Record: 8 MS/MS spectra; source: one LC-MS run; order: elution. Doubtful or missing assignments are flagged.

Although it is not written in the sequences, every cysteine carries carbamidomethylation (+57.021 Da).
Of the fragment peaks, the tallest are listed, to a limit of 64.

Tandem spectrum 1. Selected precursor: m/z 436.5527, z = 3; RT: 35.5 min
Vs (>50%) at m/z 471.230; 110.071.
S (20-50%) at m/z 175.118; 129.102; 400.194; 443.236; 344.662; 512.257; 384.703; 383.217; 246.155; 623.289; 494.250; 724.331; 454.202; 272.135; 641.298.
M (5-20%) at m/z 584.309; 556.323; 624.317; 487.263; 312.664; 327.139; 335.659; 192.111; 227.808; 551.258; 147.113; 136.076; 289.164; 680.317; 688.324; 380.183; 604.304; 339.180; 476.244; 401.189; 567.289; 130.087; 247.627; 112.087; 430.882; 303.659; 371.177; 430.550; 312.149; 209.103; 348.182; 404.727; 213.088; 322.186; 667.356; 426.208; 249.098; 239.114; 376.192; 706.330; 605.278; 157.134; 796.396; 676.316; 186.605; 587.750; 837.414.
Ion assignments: none
Call: none found

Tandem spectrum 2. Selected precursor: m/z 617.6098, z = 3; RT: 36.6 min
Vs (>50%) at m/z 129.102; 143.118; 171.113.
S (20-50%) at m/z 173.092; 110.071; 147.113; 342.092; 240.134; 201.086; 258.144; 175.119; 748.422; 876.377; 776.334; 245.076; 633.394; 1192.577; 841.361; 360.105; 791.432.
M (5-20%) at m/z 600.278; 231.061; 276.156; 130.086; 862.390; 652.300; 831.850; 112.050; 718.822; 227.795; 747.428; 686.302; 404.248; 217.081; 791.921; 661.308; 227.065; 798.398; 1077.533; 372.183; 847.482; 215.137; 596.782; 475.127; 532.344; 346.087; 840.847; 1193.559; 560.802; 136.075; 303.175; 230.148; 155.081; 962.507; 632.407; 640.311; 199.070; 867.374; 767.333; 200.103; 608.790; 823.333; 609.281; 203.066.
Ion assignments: 147.113 is y(1) +K, 276.156 is y(2) +Q[Deamidated], 404.248 is y(3) +K, 532.344 is y(4) +K, 633.394 is y(5) +T, 748.422 is y(6) +D, 847.482 is y(7) +V, 962.507 is y(8) +D, 1077.533 is y(9) +D, 1192.577 is y(10) +D, 596.782 is y(10)^2, 661.308 is y(11)^2 +E, 718.822 is y(12)^2 +D, 776.334 is y(13)^2 +D, 840.847 is y(14)^2 +E, 876.377 is y(15)^2 +A, 171.113 is b(2) +VA, 129.102 is y(1)-18, 130.086 is y(1)-17, 258.144 is y(2)-18, 652.300 is y(11)-18^2, 767.333 is y(13)-18^2, 831.850 is y(14)-18^2, 867.374 is y(15)-18^2, 143.118 is a(2), 173.092 is internal AE-28, 199.070 is internal DT-18, 201.086 is internal AE, 203.066 is internal DD-28, 217.081 is internal DT, 227.065 is internal ED-18, 230.148 is internal TK, 231.061 is internal DD, 245.076 is internal ED, 342.092 is internal EDD-18, 346.087 is internal DDD, 360.105 is internal EDD, 475.127 is internal DDED
Call: VAEDDEDDDVDTKKQ[Deamidated]K
Confidence: 99%
Mods: deamidation on Q15 | Monoisotopic mass: 1849.8065 Da

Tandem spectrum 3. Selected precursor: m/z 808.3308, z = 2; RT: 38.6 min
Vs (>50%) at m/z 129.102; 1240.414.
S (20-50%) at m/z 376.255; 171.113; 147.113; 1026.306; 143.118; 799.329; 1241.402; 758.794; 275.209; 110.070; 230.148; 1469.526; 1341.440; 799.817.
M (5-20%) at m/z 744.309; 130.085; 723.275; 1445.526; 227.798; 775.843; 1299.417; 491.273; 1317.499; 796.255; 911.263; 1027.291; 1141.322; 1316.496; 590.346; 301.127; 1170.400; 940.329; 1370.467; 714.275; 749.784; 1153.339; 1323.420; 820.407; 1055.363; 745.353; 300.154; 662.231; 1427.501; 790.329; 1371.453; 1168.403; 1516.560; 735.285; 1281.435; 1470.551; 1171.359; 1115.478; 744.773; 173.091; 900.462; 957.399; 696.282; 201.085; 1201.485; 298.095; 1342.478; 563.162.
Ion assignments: 147.113 is y(1) +K, 275.209 is y(2) +K, 376.255 is y(3) +T, 491.273 is y(4) +D, 590.346 is y(5) +V, 820.407 is y(7) +DD, 957.399 is y(8) +D[Cation:Na], 1201.485 is y(10) +DE, 1316.496 is y(11) +D, 1445.526 is y(12) +E, 723.275 is y(12)^2, 1516.560 is y(13) +A, 758.794 is y(13)^2, 171.113 is b(2) +VA, 300.154 is b(3) +E, 796.255 is b(7), 1026.306 is b(9) +DD, 1240.414 is b(11) +VD, 1341.440 is b(12) +T, 1469.526 is b(13) +K, 735.285 is b(13)^2, 129.102 is y(1)-18, 130.085 is y(1)-17, 714.275 is y(12)-18^2, 749.784 is y(13)-18^2, 1323.420 is b(12)-18, 143.118 is a(2), 799.329 is precursor-18^2, 799.817 is precursor-17^2, 173.091 is internal AE-28, 201.085 is internal AE, 230.148 is internal TK, 1317.499 is y(11)+i
Call: VAEDDEDDDVDTKK and a sodium ion in place of a proton (+21.982 Da), position not fixed by the fragments
Confidence: 90%

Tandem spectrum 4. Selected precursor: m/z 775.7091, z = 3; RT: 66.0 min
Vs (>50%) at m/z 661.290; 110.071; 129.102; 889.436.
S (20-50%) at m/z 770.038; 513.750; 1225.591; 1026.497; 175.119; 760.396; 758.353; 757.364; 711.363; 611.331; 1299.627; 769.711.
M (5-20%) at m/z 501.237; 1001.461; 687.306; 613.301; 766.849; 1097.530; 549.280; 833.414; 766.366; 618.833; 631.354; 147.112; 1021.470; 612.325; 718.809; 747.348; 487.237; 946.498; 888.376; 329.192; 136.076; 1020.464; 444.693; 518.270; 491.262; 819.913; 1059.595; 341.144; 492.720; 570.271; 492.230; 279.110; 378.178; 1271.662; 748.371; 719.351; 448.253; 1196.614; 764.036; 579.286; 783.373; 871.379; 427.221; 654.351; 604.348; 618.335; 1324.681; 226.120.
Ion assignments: 175.119 is y(1) +R, 518.270 is y(4) +QQS, 631.354 is y(5) +L, 760.396 is y(6) +E, 889.436 is y(7) +E, 1026.497 is y(8) +H, 513.750 is y(8)^2, 1097.530 is y(9) +A, 549.280 is y(9)^2, 1225.591 is y(11) +GA, 613.301 is y(11)^2, 1324.681 is y(12) +V, 819.913 is y(15)^2 +SNL, 687.306 is b(6), 888.376 is b(8) +SN, 444.693 is b(8)^2, 1001.461 is b(9) +L, 501.237 is b(9)^2, 579.286 is b(11)^2 +VG, 1299.627 is b(13) +AA, 783.373 is b(15)^2 +HE, 492.230 is b(9)-18^2, 492.720 is b(9)-17^2, 570.271 is b(11)-18^2, 769.711 is precursor-18^3, 770.038 is precursor-17^3, 110.071 is immonium H
Call: QSAERN[Deamidated]SNLVGAAHEELQQSR
Confidence: 85%
Other contenders: Q[Deamidated]SAERNSNLVGAAHEELQQSR (prob. 10%)
Mods: deamidation on N6 | Monoisotopic mass: 2324.1105 Da | Source protein: Prelamin-A/C (Lmna, P48678)

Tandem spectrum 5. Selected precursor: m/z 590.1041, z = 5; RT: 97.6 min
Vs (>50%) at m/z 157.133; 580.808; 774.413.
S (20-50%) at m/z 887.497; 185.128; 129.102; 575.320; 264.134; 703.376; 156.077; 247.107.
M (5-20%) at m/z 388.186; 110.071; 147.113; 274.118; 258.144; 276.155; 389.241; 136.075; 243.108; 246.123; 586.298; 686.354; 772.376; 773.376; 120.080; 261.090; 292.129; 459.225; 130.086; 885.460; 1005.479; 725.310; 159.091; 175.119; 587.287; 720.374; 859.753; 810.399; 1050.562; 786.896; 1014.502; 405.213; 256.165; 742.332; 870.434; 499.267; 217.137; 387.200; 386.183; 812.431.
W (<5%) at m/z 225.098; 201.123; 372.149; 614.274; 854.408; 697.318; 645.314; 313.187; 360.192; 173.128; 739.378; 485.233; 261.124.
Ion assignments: 156.077 is y(1) +H, 243.108 is y(2) +S, 372.149 is y(3) +E, 485.233 is y(4) +I, 614.274 is y(5) +E, 742.332 is y(6) +Q, 870.434 is y(7) +K, 786.896 is y(13)^2, 859.753 is y(22)^3, 185.128 is b(2) +AI, 256.165 is b(3) +A, 225.098 is y(2)-18, 725.310 is y(6)-17, 157.133 is a(2), 586.298 is precursor-18^5, 110.071 is immonium H, 136.075 is immonium Y
Call: AIAIMEVAHGKDHPYISEIKQEIESH picked at isotope +1
Confidence: 90%
Mods: none | Monoisotopic mass: 2944.4753 Da | Source protein: N-lysine methyltransferase SMYD2 (Smyd2, Q8R5A0)

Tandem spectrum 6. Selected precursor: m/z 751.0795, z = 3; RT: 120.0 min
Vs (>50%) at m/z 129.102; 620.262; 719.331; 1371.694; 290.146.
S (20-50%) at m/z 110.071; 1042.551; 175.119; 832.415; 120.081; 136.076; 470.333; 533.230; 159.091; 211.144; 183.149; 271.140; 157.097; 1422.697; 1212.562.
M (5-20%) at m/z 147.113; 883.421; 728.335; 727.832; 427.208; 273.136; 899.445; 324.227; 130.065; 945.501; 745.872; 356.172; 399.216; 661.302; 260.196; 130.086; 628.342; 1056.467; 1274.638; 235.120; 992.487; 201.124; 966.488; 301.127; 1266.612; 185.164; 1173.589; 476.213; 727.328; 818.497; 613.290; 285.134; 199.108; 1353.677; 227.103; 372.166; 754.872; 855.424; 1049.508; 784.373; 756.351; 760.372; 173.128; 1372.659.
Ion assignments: 147.113 is y(1) +K, 260.196 is y(2) +I, 470.333 is y(4) +PL, 273.136 is b(5)^2, 727.832 is b(12)^2, 784.373 is b(13)^2 +I, 129.102 is y(1)-18, 130.086 is y(1)-17, 120.081 is immonium F, 728.335 is b(12)^2+i
Call: ATKEDRFQEFSDIVIPLIK picked at isotope +2
Confidence: 80%
Other contenders: something else (prob. 20%)

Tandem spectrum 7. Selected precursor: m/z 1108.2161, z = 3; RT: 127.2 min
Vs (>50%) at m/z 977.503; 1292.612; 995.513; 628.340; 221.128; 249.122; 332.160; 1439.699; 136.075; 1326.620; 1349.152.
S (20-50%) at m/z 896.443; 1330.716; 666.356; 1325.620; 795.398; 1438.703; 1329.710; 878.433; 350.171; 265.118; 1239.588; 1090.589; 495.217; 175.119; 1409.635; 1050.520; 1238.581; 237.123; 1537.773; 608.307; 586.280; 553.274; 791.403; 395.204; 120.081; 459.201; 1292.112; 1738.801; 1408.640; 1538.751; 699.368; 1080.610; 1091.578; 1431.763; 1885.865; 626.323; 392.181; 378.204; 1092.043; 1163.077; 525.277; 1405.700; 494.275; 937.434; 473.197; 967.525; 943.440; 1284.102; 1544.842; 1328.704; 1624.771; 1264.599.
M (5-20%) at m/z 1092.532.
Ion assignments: 175.119 is y(1) +R, 395.204 is y(3) +YG, 494.275 is y(4) +V, 937.434 is y(8), 1050.520 is y(9) +L, 1409.635 is y(12) +N[Deamidated]ED, 1624.771 is y(14) +SK, 1738.801 is y(15) +N, 1885.865 is y(16) +F, 943.440 is y(16)^2, 1092.043 is y(19)^2 +ALL, 1163.077 is y(21)^2 +AA, 1292.612 is y(24)^2 +GSD, 1349.152 is y(25)^2 +L, 1405.700 is y(26)^2 +L, 1537.773 is y(28)^2 +TY, 249.122 is b(2) +TF, 350.171 is b(3) +T, 626.323 is b(5) +YL, 1284.102 is y(24)-17^2, 332.160 is b(3)-18, 495.217 is b(4)-18, 608.307 is b(5)-18, 221.128 is a(2), 237.123 is internal TY-28, 265.118 is internal TY, 378.204 is internal TYL, 392.181 is internal EVY, 525.277 is internal FTYL, 120.081 is immonium F, 136.075 is immonium Y
Call: TFTYLLGSDAAALLFNSKN[Deamidated]EDLNAEEVYGR
Confidence: 50%
Other contenders: TFTYLLGSDAAALLFN[Deamidated]SKNEDLNAEEVYGR (prob. 35%); something else (prob. 15%)
Source protein: Lanosterol 14-alpha demethylase (Cyp51a1, Q8K0C4)

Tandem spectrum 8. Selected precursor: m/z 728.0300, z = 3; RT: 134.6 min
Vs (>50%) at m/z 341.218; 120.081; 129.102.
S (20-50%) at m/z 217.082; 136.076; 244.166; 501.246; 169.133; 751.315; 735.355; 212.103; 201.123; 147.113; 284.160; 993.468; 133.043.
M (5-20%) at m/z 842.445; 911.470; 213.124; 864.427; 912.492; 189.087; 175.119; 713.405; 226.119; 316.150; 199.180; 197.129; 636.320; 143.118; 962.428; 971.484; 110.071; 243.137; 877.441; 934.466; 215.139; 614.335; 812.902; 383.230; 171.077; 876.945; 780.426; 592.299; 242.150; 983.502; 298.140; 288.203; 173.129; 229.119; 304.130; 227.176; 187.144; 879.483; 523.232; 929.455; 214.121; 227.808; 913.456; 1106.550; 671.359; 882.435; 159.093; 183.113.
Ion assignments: 147.113 is y(1) +K, 244.166 is y(2) +P, 341.218 is y(3) +P, 501.246 is y(4) +C, 614.335 is y(5) +L, 713.405 is y(6) +V, 842.445 is y(7) +E, 993.468 is y(8) +E[Cation:Na], 1106.550 is y(9) +L, 812.902 is y(13)^2, 876.945 is y(14)^2 +K, 983.502 is y(16)^2 +VN, 217.082 is b(2) +TD, 316.150 is b(3) +V, 929.455 is b(8), 129.102 is y(1)-18, 298.140 is b(3)-18, 189.087 is a(2), 201.123 is internal EV-28, 229.119 is internal EV, 120.081 is immonium F, 133.043 is immonium C(cam), 877.441 is y(14)^2+i
Call: TDVNKIEEFLEEVLCPPK plus a sodium ion in place of a proton (+21.982 Da), site not determined
Confidence: 90%
Source protein: Chloride intracellular channel protein 4 (Clic4, Q9QYB1)

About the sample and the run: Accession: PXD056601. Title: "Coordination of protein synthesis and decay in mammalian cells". The sample under study is from Mus musculus. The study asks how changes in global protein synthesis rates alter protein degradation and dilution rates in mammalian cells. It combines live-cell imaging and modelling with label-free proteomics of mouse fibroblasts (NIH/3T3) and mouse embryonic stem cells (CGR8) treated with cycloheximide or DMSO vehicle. Digestion of the proteins employed trypsin. Spectra were recorded on Orbitrap Exploris 480 using HCD fragmentation.